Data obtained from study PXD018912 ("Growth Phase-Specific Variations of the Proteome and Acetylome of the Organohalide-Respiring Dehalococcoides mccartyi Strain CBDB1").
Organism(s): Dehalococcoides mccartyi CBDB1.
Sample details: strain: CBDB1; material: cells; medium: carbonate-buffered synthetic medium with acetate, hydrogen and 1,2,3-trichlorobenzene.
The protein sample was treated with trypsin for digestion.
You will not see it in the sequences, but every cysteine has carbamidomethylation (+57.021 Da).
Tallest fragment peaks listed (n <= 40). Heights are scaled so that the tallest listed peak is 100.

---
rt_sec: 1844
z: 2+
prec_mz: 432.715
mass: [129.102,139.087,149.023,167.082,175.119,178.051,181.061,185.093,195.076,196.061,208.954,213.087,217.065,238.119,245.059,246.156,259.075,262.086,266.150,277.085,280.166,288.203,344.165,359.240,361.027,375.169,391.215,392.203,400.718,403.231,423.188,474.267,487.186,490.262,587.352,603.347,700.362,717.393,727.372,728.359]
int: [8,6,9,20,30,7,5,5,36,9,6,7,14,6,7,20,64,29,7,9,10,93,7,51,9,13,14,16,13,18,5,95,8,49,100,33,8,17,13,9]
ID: M(ox)NLSDLR (probable); or M(ox)NISDIR (unlikely)
The sequence fits with Ile and with Leu.
Modified residues: oxidation on M1; Theoretical neutral mass: 863.4171 Da; Backbone bonds with an ion: 6 of 6; Precursor neutral mass: 863.415 Da; Residues the ladder does not order: none
Assigned peaks (top candidate): y1+ 175.119; y2+ 288.203; y3+ 403.231; y4+ 490.262; y5+ 603.347; y6+ 717.393; b2+ 262.086; b3+ 375.169; y6-NH3+ 700.362; b2-NH3+ 245.059; precursor-CH4SO++ 400.718